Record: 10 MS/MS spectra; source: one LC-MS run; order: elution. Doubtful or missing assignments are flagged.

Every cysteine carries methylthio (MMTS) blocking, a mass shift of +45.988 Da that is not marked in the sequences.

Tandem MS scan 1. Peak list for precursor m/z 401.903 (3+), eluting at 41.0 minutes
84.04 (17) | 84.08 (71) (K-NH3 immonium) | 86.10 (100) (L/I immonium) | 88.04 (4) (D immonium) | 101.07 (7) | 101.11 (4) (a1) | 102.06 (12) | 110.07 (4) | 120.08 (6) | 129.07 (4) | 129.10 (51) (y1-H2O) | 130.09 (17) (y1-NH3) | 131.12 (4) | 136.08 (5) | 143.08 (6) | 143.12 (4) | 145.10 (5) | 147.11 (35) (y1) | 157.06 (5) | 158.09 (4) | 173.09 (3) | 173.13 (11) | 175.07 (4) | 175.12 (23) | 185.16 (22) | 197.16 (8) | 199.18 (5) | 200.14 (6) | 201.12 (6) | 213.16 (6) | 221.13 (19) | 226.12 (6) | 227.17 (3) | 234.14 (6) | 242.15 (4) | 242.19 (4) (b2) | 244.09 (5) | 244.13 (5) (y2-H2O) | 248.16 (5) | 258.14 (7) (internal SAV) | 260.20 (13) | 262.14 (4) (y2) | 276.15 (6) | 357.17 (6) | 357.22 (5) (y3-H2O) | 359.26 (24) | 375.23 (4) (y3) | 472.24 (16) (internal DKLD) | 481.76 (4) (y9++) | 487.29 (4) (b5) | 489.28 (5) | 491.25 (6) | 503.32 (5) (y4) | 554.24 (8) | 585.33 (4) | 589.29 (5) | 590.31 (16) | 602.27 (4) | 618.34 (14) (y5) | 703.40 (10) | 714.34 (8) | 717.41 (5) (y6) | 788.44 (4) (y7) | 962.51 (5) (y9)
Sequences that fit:
1) KISSAVDKLDK, 0.99
Elemental formula: C52H94N14O18 | Theoretical neutral mass: 1202.6871 Da | Organism: Saccharomyces cerevisiae | Observed mass: 1202.687 Da

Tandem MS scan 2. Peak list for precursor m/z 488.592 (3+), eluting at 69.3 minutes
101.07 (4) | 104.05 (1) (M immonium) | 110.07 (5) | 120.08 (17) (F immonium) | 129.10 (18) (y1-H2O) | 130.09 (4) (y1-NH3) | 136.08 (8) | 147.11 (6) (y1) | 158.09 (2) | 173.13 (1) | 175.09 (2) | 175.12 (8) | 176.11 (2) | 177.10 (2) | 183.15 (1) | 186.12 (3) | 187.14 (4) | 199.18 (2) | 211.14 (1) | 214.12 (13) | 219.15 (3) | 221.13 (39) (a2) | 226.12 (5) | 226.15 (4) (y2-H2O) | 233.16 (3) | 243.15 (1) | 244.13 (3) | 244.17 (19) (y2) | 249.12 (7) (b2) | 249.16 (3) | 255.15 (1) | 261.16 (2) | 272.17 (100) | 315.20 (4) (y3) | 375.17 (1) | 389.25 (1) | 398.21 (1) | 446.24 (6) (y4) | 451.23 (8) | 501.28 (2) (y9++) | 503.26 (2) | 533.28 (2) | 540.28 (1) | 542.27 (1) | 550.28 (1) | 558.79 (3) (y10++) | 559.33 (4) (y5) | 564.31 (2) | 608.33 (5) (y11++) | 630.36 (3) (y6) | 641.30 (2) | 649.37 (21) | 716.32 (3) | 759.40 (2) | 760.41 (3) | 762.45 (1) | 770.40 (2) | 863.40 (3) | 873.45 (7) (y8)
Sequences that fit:
1) TFVDKNEAIMAPK, 0.99
Elemental formula: C65H106N16O20S | Theoretical neutral mass: 1462.7490 Da | Organism: Saccharomyces cerevisiae | Observed mass: 1462.754 Da

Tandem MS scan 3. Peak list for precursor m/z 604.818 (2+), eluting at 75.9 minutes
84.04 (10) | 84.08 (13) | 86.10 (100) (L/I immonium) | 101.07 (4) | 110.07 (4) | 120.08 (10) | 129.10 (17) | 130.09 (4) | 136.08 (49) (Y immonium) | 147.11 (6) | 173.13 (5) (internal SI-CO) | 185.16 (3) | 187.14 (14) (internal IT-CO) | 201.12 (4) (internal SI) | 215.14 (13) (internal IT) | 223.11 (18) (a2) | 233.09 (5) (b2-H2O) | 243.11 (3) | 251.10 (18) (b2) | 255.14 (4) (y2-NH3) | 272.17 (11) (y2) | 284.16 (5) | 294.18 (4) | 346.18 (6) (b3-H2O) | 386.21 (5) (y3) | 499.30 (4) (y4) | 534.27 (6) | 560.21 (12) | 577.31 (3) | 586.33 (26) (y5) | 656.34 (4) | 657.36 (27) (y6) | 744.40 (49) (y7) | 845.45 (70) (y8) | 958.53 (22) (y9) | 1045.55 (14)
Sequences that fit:
1) YSITSASLNPR, 0.99
Elemental formula: C52H85N15O18 | Theoretical neutral mass: 1207.6197 Da | Organism: Saccharomyces cerevisiae | Observed mass: 1207.621 Da

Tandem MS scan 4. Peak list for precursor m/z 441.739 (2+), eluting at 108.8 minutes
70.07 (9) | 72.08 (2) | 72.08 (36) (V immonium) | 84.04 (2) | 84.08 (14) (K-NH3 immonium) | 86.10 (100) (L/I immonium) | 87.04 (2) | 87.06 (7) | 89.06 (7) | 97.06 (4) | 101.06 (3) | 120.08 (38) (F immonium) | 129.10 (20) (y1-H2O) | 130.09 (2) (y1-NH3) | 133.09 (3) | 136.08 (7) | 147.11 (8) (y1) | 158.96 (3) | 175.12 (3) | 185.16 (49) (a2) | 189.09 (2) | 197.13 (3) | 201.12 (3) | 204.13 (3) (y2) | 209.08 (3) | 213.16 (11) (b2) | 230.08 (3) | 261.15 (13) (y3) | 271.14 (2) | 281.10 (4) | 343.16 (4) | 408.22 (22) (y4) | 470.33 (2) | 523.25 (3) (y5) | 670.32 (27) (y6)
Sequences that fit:
1) LVFDFGGK, 0.99
Elemental formula: C43H63N9O11 | Theoretical neutral mass: 881.4647 Da | Organism: Saccharomyces cerevisiae | Observed mass: 881.463 Da

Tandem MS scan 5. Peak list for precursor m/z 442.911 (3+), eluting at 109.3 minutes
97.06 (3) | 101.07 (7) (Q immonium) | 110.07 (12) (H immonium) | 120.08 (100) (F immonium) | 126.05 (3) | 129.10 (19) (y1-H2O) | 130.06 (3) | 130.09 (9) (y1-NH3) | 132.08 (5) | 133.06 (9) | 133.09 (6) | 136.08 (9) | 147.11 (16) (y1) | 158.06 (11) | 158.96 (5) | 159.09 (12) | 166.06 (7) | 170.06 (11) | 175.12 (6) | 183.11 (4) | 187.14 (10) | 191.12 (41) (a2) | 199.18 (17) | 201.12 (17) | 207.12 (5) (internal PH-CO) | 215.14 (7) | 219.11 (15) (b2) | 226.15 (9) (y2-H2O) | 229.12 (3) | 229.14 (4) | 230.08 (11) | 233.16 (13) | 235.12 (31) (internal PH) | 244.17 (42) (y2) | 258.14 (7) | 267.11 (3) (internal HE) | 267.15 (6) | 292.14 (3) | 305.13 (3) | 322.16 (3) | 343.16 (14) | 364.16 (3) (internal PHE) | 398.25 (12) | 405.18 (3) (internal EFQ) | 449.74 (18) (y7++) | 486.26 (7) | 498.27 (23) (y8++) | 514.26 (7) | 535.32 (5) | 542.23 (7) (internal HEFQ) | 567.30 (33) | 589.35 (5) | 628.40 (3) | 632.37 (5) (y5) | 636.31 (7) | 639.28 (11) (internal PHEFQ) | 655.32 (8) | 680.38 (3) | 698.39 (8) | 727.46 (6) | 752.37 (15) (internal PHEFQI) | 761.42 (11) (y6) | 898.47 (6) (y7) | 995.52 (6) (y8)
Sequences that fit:
1) AFIPHEFQIPK, 0.99
Elemental formula: C65H95N15O15 | Theoretical neutral mass: 1325.7132 Da | Organism: Saccharomyces cerevisiae | Observed mass: 1325.711 Da

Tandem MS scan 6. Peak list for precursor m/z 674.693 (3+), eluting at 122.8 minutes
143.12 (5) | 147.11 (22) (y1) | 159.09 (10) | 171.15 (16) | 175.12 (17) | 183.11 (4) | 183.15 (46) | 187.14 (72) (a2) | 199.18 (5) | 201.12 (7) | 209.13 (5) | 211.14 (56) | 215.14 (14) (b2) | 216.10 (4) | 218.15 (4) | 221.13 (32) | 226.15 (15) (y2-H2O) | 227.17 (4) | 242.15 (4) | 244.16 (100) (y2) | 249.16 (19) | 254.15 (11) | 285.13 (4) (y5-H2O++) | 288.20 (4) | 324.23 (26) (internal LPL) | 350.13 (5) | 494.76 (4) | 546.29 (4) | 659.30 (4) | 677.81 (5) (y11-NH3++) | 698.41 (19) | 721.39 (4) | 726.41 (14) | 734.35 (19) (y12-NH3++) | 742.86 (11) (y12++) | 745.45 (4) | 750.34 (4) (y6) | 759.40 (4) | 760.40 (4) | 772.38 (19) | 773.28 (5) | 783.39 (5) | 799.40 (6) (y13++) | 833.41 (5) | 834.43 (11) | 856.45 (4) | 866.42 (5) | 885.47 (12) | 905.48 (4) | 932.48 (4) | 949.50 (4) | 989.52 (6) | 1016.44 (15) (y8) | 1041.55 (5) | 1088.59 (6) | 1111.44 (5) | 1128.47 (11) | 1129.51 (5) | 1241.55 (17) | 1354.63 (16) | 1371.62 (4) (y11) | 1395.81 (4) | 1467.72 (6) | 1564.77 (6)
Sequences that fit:
1) TLPLIIQNLHEYNNDPK, 0.99
Elemental formula: C91H144N24O28 | Theoretical neutral mass: 2021.0582 Da | Organism: Saccharomyces cerevisiae | Observed mass: 2021.057 Da

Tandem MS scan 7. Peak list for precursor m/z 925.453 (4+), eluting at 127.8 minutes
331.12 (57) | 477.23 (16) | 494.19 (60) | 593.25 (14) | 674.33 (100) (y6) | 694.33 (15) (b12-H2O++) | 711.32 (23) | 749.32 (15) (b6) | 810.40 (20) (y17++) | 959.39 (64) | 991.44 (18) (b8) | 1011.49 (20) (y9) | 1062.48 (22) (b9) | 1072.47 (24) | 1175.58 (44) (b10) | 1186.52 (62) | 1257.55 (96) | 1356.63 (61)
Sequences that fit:
1) GDREYQLEALTEM(+15.99)LTGQKPTGPGGAASHLPNAMNK, 0.60
Observed mass: 3697.783 Da

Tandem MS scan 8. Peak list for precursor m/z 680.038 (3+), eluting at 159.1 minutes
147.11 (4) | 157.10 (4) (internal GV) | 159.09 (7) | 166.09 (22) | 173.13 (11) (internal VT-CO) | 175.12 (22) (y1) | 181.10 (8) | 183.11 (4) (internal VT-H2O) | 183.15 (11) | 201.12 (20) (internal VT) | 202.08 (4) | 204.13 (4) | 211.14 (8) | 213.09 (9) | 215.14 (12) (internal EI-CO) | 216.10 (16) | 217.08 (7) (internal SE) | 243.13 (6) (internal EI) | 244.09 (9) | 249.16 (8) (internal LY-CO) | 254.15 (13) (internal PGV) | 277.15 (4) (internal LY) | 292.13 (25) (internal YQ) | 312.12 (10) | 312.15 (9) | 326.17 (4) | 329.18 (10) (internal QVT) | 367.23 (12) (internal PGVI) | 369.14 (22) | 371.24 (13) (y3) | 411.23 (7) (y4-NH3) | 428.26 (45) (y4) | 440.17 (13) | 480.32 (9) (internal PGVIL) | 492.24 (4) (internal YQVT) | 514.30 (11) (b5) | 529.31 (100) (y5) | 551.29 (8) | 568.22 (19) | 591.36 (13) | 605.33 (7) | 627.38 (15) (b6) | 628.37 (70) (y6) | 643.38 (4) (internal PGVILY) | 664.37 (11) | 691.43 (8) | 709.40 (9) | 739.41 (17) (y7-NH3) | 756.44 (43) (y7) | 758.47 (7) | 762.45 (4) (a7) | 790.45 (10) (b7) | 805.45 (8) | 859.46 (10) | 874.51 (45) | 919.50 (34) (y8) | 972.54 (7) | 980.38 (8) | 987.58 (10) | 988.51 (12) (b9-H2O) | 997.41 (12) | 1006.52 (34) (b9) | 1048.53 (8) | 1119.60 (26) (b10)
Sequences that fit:
1) FPGVILYSEIYQVTGPVR, 0.99
Elemental formula: C97H148N22O26 | Theoretical neutral mass: 2037.0935 Da | Organism: Saccharomyces cerevisiae | Observed mass: 2037.092 Da

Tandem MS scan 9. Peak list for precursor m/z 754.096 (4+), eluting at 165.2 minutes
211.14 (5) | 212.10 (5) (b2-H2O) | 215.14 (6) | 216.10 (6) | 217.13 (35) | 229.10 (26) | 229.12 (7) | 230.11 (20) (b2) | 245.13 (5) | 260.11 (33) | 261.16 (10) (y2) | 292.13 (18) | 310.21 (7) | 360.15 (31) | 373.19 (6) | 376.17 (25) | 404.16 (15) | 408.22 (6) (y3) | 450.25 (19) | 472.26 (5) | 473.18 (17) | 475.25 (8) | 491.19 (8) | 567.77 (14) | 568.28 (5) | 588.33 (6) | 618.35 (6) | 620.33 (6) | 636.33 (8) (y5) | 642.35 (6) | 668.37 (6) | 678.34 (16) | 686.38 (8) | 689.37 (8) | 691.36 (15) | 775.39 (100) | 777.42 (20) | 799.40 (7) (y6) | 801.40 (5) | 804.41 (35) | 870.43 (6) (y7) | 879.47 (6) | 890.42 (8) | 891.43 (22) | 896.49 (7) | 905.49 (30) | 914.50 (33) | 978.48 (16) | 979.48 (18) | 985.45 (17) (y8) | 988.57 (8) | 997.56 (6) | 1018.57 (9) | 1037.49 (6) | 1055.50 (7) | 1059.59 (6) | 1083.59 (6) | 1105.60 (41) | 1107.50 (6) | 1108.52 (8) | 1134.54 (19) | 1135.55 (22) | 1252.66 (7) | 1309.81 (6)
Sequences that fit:
1) TQADISNTSATVAIYQCSQDAYDLFNK, 0.90
Elemental formula: C128H197N33O47S2 | Theoretical neutral mass: 3012.3481 Da | Organism: Saccharomyces cerevisiae | Observed mass: 3012.355 Da

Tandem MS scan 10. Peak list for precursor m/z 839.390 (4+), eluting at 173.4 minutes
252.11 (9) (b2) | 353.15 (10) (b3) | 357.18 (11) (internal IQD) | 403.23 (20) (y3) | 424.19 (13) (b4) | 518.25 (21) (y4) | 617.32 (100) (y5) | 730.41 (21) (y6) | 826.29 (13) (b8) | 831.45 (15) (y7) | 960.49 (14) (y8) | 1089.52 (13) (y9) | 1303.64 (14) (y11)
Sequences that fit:
1) HNTAGDDDQEEEIQDILKDVEETIVDLDR, 0.90
Elemental formula: C138H220N38O59 | Theoretical neutral mass: 3353.5383 Da | Organism: Saccharomyces cerevisiae | Observed mass: 3353.531 Da

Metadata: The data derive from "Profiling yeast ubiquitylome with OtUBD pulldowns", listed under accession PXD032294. Species of origin: Saccharomyces cerevisiae. The study tests an affinity resin built from a high-affinity ubiquitin-binding domain (OtUBD) for enriching ubiquitylated proteins from budding yeast lysates. One experiment compares OtUBD resin with a control resin under native and denaturing lysis. A second compares OtUBD-enriched ubiquitylomes of wild-type yeast with E3 ligase deletion strains (bre1Δ, pib1Δ) by label-free quantitation. The sample: material: whole cell lysate, affinity pulldown eluate; medium: YPD; time: mid-exponential phase. Proteolytic enzyme: trypsin. MS/MS acquired on Q Exactive.